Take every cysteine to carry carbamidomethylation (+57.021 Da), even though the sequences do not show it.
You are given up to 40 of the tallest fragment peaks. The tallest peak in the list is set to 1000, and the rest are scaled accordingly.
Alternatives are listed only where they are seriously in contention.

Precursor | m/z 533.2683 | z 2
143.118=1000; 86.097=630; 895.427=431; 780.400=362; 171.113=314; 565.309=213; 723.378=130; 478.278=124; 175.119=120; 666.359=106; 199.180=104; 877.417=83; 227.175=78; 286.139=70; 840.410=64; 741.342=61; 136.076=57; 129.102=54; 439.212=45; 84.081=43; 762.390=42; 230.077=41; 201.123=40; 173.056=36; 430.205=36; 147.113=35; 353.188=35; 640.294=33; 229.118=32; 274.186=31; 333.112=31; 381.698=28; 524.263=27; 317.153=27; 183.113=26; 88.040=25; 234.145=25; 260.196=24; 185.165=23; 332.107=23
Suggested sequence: GLDGGTSGFVR
ID confidence: high, 99%
Competing matches: none close
Molecular formula: C45H72N14O16
Error: -2.8 ppm
Intensity explained: 84%
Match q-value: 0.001
Observed mass: 1064.522 Da
Peptide ends: one end was not made by the enzyme
Peak assignments: 86.097 = immonium L/I, 88.040 = immonium D, 143.118 = a2, 171.113 = b2, 173.056 = internal-DG, 175.119 = y1, 201.123 = internal-LD-CO, 229.118 = internal-LD, 230.077 = internal-DGG, 274.186 = y2, 286.139 = b3, 353.188 = y7-H2O++, 381.698 = y8-H2O++, 439.212 = y9-H2O++, 478.278 = y4, 524.263 = prec-H2O++, 565.309 = y5, 666.359 = y6, 723.378 = y7, 762.390 = y8-H2O, 780.400 = y8, 877.417 = y9-H2O, 895.427 = y9

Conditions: In terms of species, the sample is from Segatella baroniae B14. Sample details: strain: B14; material: cells; medium: M2-B. Protease: trypsin. Mass spectrometer: Q Exactive HF. Fragmentation method: HCD.